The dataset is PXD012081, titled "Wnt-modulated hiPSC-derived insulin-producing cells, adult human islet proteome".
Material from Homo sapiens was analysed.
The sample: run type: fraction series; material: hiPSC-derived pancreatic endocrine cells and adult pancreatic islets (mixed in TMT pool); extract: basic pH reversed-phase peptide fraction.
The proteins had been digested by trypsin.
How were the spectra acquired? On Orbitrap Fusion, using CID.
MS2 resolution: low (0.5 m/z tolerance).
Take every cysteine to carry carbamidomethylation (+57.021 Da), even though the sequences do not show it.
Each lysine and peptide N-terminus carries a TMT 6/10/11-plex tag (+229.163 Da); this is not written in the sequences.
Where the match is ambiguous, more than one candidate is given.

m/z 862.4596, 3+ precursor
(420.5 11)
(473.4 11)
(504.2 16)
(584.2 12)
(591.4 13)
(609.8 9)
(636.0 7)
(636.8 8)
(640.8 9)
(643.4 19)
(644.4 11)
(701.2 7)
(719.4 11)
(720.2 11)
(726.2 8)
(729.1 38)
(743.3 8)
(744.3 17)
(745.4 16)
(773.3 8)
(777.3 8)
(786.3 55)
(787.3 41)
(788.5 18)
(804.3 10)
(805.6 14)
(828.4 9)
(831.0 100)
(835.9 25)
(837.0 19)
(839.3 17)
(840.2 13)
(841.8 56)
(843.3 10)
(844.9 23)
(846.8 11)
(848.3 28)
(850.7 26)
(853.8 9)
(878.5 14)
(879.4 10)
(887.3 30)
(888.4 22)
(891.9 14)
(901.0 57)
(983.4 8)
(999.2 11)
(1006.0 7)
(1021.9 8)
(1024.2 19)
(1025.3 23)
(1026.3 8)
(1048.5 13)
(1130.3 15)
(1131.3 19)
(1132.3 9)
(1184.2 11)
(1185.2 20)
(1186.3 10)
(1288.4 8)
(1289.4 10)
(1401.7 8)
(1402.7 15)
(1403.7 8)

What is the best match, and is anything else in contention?
1. SNIVTIGTDSAICHTPVVAGTSR (confidence 99%)

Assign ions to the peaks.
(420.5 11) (none)
(473.4 11) (none)
(504.2 16) (none)
(584.2 12) (none)
(591.4 13) (none)
(609.8 9) (none)
(636.0 7) (b11-H2O²⁺)
(636.8 8) (none)
(640.8 9) (none)
(643.4 19) (b4)
(644.4 11) (none)
(701.2 7) (b12²⁺)
(719.4 11) (none)
(720.2 11) (none)
(726.2 8) (b5-H2O)
(729.1 38) (none)
(743.3 8) (none)
(744.3 17) (b5)
(745.4 16) (none)
(773.3 8) (none)
(777.3 8) (none)
(786.3 55) (y8)
(787.3 41) (none)
(788.5 18) (none)
(804.3 10) (none)
(805.6 14) (none)
(828.4 9) (none)
(831.0 100) (none)
(835.9 25) (none)
(837.0 19) (none)
(839.3 17) (b6-H2O)
(840.2 13) (none)
(841.8 56) (none)
(843.3 10) (none)
(844.9 23) (none)
(846.8 11) (none)
(848.3 28) (none)
(850.7 26) (none)
(853.8 9) (none)
(878.5 14) (none)
(879.4 10) (none)
(887.3 30) (y9)
(888.4 22) (none)
(891.9 14) (none)
(901.0 57) (none)
(983.4 8) (none)
(999.2 11) (none)
(1006.0 7) (none)
(1021.9 8) (none)
(1024.2 19) (y10)
(1025.3 23) (none)
(1026.3 8) (none)
(1048.5 13) (none)
(1130.3 15) (none)
(1131.3 19) (none)
(1132.3 9) (none)
(1184.2 11) (y11)
(1185.2 20) (none)
(1186.3 10) (none)
(1288.4 8) (b11)
(1289.4 10) (none)
(1401.7 8) (b12)
(1402.7 15) (none)
(1403.7 8) (none)

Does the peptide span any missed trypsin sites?
None were missed.

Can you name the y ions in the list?
y8, y9, y10 and y11.

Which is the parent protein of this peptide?
Extracellular matrix organizing protein FRAS1 (FRAS1, Q86XX4), residues 3288 to 3310.